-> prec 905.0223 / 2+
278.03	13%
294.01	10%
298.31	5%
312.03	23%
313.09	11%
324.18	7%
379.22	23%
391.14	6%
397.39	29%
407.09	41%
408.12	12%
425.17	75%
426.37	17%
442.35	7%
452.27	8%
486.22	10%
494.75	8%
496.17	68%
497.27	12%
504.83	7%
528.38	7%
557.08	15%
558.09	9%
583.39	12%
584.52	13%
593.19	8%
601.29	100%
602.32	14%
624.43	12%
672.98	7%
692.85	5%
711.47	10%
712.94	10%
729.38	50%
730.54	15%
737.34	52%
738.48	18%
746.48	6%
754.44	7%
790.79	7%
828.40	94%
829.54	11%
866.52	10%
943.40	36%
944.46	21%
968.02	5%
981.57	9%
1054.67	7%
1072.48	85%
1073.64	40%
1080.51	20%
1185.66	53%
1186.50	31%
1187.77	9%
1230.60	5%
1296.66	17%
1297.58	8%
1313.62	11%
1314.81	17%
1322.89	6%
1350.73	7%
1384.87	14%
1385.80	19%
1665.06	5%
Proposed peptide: (pyro)-QVTIAQLEDVKPLLMK
Match confidence: confident
Elemental formula: C82H141N19O24S; Intensity explained: 78%; Bond coverage: 11 of 15; Protein: High-affinity zinc uptake system protein ZnuA (znuA, P39172); Position in protein: 101-116; Taxon: Escherichia coli; Observed mass: 1808.030 Da; Residues whose order the peaks leave open: Q1-T3, P12-L13, M15-K16
Identified fragments:
278.03	13% y2
294.01	10% b3-H2O
298.31	5% unknown
312.03	23% b3
313.09	11% unknown
324.18	7% unknown
379.22	23% unknown
391.14	6% y3
397.39	29% unknown
407.09	41% b4-H2O
408.12	12% unknown
425.17	75% b4
426.37	17% b4 13C
442.35	7% unknown
452.27	8% unknown
486.22	10% y4-H2O
494.75	8% unknown
496.17	68% b5
497.27	12% b5 13C
504.83	7% unknown
528.38	7% unknown
557.08	15% unknown
558.09	9% unknown
583.39	12% unknown
584.52	13% unknown
593.19	8% y10 2+
601.29	100% y5
602.32	14% y5 13C
624.43	12% b6
672.98	7% unknown
692.85	5% y12 2+
711.47	10% y6-H2O
712.94	10% unknown
729.38	50% y6
730.54	15% y6 13C
737.34	52% b7
738.48	18% b7 13C
746.48	6% unknown
754.44	7% unknown
790.79	7% y14-H2O 2+
828.40	94% y7
829.54	11% y7 13C
866.52	10% b8
943.40	36% y8
944.46	21% y8 13C
968.02	5% unknown
981.57	9% unknown
1054.67	7% unknown
1072.48	85% y9
1073.64	40% y9 13C
1080.51	20% b10
1185.66	53% y10
1186.50	31% y10 13C
1187.77	9% unknown
1230.60	5% unknown
1296.66	17% y11-NH3
1297.58	8% y11-NH3 13C
1313.62	11% y11
1314.81	17% unknown
1322.89	6% unknown
1350.73	7% unknown
1384.87	14% y12
1385.80	19% unknown
1665.06	5% unknown

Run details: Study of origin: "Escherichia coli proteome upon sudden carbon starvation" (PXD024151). The sample is from Escherichia coli. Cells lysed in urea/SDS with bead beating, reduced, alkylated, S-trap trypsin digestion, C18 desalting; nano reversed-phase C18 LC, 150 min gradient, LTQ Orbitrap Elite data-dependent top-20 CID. Conditions of this sample: material: cells. Digestion of the proteins employed trypsin. Measured on LTQ Orbitrap Elite (CID). Low-resolution MS/MS; allow 0.5 m/z on fragment masses.